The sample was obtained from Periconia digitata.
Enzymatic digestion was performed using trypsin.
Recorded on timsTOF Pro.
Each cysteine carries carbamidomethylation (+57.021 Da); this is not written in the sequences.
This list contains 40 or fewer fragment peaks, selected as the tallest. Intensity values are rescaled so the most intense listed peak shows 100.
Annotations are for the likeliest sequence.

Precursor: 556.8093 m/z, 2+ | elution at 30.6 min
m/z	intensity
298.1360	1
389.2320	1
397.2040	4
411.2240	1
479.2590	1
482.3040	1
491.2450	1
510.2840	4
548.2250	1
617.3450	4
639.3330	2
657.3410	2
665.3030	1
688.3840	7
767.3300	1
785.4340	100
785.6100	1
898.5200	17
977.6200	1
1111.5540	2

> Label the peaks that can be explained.
y3 +LEK: 389.2320
y5 +EV: 617.3450
y6 +A: 688.3840
y7 +P: 785.4340
y8 +L: 898.5200
int PAE: 298.1360
int PAEV: 397.2040
int PAEVLE: 639.3330

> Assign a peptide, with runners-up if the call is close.
DVLPAEVLEK
Match confidence: 99%

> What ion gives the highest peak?
That peak, m/z 785.4340, is y7: the last 7 residues (PAEVLEK), charge 1+.

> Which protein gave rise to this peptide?
Mitochondrial K+-H+ exchange-related-domain-containing protein (PDIGIT_LOCUS338, A0A9W4XG48), residues 306 to 315.

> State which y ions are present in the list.
y3, y5, y6, y7 and y8.

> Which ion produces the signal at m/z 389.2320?
The signal at m/z 389.2320 corresponds to y3, namely the last 3 residues (LEK), charge 1+.